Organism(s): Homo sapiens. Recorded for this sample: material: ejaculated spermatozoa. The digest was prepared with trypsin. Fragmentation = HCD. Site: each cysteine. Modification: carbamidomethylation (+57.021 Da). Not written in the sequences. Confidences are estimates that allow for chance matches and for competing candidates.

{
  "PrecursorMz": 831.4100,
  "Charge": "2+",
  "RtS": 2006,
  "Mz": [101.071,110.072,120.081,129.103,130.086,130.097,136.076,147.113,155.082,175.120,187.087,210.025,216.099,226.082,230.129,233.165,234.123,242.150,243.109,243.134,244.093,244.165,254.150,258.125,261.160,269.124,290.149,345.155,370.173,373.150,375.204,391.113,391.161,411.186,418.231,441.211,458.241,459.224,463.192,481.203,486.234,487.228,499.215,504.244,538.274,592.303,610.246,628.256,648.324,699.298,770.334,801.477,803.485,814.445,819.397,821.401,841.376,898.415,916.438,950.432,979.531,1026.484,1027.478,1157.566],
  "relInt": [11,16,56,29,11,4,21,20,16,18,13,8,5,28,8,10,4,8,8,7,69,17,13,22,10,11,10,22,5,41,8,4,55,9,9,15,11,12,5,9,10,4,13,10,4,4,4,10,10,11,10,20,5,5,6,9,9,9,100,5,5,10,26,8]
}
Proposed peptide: ENFILQPGNTEEAAK selected as M+1, very likely, 90%
Elemental formula: C72H113N19O26; Share of listed intensity explained: 63%; Cleavages seen: 8 of 14; Protein: Adenylate kinase 9 (AK9, Q5TCS8); Measured neutral mass: 1660.805 Da (M+1 peak); Residues whose order the peaks leave open: E1-N2, L5-Q6, G8-N9, T10-E11, E12-A14
Fragment assignments: {"y9": 916.438, "b2": 244.093, "imm F": 120.081, "b3": 391.161, "b3-H2O": 373.150, "y1-H2O": 129.103, "b2-H2O": 226.082, "y10-NH3": 1027.478, "y1": 147.113, "int(PG)": 155.082, "int(PGNTE)": 499.215, "imm Q": 101.071, "int(PGN)": 269.124, "y1-NH3": 130.086, "b4-H2O": 486.234, "y10-H2O": 1026.484, "int(PGNTEE)": 628.256, "int(FI)": 261.160, "y6": 648.324, "int(FI-CO)": 233.165, "b4": 504.244, "y9-H2O": 898.415, "y4": 418.231, "y11": 1157.566, "int(NFI)": 375.204, "int(LQ)": 242.150, "y8": 819.397, "int(PGNT)": 370.173, "a2": 216.099}